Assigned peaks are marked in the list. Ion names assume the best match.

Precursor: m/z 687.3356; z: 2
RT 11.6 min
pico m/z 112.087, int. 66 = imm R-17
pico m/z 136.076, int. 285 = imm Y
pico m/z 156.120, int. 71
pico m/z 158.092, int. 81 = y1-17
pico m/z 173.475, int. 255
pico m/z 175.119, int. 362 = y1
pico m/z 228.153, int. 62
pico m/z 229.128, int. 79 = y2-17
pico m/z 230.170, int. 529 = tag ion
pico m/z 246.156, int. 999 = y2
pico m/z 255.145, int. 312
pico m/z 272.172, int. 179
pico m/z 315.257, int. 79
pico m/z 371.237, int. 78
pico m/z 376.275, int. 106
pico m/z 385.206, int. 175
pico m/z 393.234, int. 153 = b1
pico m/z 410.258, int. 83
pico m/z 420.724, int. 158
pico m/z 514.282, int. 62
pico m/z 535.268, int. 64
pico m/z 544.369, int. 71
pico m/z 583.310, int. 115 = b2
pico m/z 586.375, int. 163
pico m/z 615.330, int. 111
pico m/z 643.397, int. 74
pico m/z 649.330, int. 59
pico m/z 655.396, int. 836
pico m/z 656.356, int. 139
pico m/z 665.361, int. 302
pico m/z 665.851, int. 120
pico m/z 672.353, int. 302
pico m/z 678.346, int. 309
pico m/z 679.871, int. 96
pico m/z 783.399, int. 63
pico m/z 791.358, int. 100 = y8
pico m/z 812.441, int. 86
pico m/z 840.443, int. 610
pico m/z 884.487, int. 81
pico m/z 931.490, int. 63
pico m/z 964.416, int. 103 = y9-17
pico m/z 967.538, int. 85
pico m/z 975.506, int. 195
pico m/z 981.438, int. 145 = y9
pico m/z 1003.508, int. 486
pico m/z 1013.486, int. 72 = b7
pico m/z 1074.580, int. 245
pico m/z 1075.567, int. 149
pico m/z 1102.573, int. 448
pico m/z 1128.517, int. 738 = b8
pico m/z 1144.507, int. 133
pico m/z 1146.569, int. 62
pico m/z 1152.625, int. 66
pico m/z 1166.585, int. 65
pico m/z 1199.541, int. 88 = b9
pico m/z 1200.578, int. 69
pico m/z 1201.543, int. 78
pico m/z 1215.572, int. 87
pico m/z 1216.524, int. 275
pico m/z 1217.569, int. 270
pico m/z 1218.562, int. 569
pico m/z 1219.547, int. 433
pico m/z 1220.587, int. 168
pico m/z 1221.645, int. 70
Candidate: [+229.1629]-YW[+3.9949]STNAGDAR - probable, 90%
Precursor error: -0.6 ppm | Matched intensity: 30% | Bonds covered: 5 of 9 | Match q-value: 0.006 | Source protein: Fungal lipase-type domain-containing protein (CHLRE_09g399400v5, A0A2K3DCY5) | Taxon: Chlamydomonas reinhardtii | Neutral mass: 1372.657 Da

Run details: Species: Chlamydomonas reinhardtii. Conditions of this sample: material: extracellular vesicles from culture medium. The proteins underwent trypsin digestion. The measurements used Orbitrap Fusion as the mass spectrometer and HCD for fragmentation.